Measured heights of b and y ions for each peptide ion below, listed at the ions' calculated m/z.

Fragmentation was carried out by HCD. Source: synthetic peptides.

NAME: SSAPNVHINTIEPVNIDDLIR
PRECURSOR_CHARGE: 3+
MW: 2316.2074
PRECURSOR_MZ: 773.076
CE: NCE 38
Product m/z, RelativeIntensity, label
175.0713, 12.6, b2
175.1190, 54.8, y1
246.1084, 2.7, b3
288.2030, 7.9, y2
343.1612, 3.1, b4
401.2871, 48.0, y3
511.2567, 3.6, b10²⁺
516.3140, 46.0, y4
527.7982, 11.4, y9²⁺
556.2725, 4.6, b6
631.3409, 43.7, y5
693.3315, 22.3, b7
744.4250, 30.9, y6
806.4155, 15.3, b8
858.4680, 84.1, y7
881.4783, 2.9, y15²⁺
920.4584, 9.4, b9
957.5364, 34.6, y8
1021.5061, 18.2, b10
1036.5604, 3.4, y18²⁺
1054.5891, 100.0, y9
1134.5902, 4.5, b11
1183.6317, 21.8, y10
1263.6328, 11.7, b12
$$$$

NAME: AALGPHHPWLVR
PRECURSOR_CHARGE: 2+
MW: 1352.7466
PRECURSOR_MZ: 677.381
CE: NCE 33
Product m/z, RelativeIntensity, label
143.0815, 5.0, b2
175.1190, 26.7, y1
256.1656, 1.9, b3
274.1874, 5.4, y2
313.1870, 3.1, b4
387.2714, 4.5, y3
404.2348, 6.0, y6²⁺
410.2398, 1.0, b5
472.7643, 11.5, y7²⁺
484.2485, 2.9, b9²⁺
521.2907, 18.8, y8²⁺
540.7905, 4.0, b10²⁺
547.2987, 15.6, b6
549.8014, 31.3, y9²⁺
573.3508, 4.0, y4
590.3247, 1.2, b11²⁺
606.3434, 29.7, y10²⁺
641.8620, 12.5, y11²⁺
670.4035, 100.0, y5
684.3576, 23.3, b7
781.4104, 1.4, b8
807.4624, 49.0, y6
944.5213, 10.0, y7
967.4897, 2.0, b9
1041.5741, 13.2, y8
1080.5737, 5.8, b10
1098.5956, 16.7, y9
1179.6422, 4.9, b11
1211.6796, 2.6, y10
$$$$

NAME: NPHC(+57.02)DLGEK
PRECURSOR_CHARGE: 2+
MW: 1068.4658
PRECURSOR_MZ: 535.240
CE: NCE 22
Product m/z, RelativeIntensity, label
147.1128, 1.0, y1
212.1030, 1.7, b2
333.1768, 0.2, y3
349.1619, 0.3, b3
429.6924, 100.0, y7²⁺
446.2609, 3.6, y4
478.2187, 4.8, y8²⁺
561.2878, 0.3, y5
624.2195, 1.8, b5
721.3185, 2.2, y6
858.3774, 3.6, y7
923.3676, 0.4, b8
$$$$

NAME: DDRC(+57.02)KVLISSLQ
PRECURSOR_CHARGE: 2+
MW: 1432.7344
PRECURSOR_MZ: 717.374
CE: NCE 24
Product m/z, RelativeIntensity, label
147.0764, 53.0, y1
260.1605, 26.3, y2
347.1925, 10.1, y3
434.2245, 40.2, y4
444.2238, 6.6, b7²⁺
500.7658, 18.9, b8²⁺
544.2819, 13.9, b9²⁺
547.1929, 2.4, b4
547.3086, 14.6, y5
587.7979, 47.3, b10²⁺
602.3475, 14.7, y10²⁺
644.3399, 100.0, b11²⁺
659.8610, 49.2, y11²⁺
675.2879, 8.2, b5
774.3563, 25.7, b6
887.4404, 23.6, b7
1000.5244, 55.9, b8
1087.5564, 14.9, b9
1174.5885, 12.2, b10
1287.6726, 11.7, b11
$$$$

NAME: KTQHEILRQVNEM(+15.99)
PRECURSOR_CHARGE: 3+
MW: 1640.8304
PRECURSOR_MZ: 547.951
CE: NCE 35
Product m/z, RelativeIntensity, label
166.0532, 100.0, y1
230.1499, 3.1, b2
248.1373, 1.8, b4²⁺
295.0958, 4.6, y2
312.6586, 7.9, b5²⁺
358.2085, 3.3, b3
369.2007, 5.1, b6²⁺
495.2674, 11.0, b4
503.7932, 12.8, b8²⁺
567.8226, 19.7, b9²⁺
574.2924, 1.2, y9²⁺
617.3568, 20.3, b10²⁺
624.3100, 9.0, b5
674.3782, 42.0, b11²⁺
737.3940, 4.0, b6
738.8995, 24.7, b12²⁺
757.3750, 2.3, y12²⁺
792.3669, 2.2, y6
905.4509, 2.0, y7
$$$$

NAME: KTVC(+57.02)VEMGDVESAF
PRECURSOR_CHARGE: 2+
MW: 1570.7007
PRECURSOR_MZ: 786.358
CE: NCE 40
Product m/z, RelativeIntensity, label
166.0863, 100.0, y1
230.1499, 5.1, b2
237.1234, 26.6, y2
329.2183, 9.7, b3
489.2490, 13.9, b4
588.3174, 27.5, b5
717.3600, 32.4, b6
848.4005, 10.4, b7
905.4219, 7.1, b8
1020.4489, 82.3, b9
1119.5173, 6.0, b10
$$$$

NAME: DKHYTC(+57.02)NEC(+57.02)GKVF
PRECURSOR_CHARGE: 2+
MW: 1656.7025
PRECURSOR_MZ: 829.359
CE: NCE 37
Product m/z, RelativeIntensity, label
166.0863, 32.7, y1
244.1292, 80.8, b2
265.1547, 42.6, y2
381.1881, 97.1, b3
393.2496, 33.3, y3
450.2711, 28.6, y4
460.1900, 26.1, b7²⁺
524.7113, 24.1, b8²⁺
544.2514, 100.0, b4
645.2991, 49.9, b5
697.2848, 45.3, b11²⁺
746.8190, 22.6, b12²⁺
805.3298, 92.4, b6
919.3727, 30.2, b7
1048.4153, 62.5, b8
1114.4656, 23.3, y9
1208.4459, 33.7, b9
1265.4674, 32.4, b10
$$$$

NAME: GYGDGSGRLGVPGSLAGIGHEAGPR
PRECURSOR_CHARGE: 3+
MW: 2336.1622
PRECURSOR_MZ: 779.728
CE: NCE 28
Product m/z, RelativeIntensity, label
175.1190, 13.1, y1
333.6695, 12.4, y6²⁺
362.1803, 12.6, y7²⁺
400.2303, 18.2, y4
418.7223, 9.9, y8²⁺
447.2330, 26.2, y9²⁺
482.7516, 32.8, y10²⁺
529.2729, 12.4, y5
539.2936, 16.8, y11²⁺
587.2860, 10.9, b13²⁺
630.8020, 27.4, b14²⁺
659.8467, 78.2, y14²⁺
666.3318, 22.2, y6
687.3441, 26.5, b15²⁺
722.8626, 22.0, b16²⁺
723.3533, 100.0, y7
751.3734, 38.0, b17²⁺
807.9153, 11.8, b18²⁺
836.4261, 25.9, b19²⁺
893.4588, 73.3, y9
964.4959, 55.6, y10
969.4769, 19.2, b21²⁺
973.0217, 17.5, y21²⁺
1019.4905, 96.8, b11
1030.5353, 18.8, y22²⁺
1059.0459, 28.9, y23²⁺
$$$$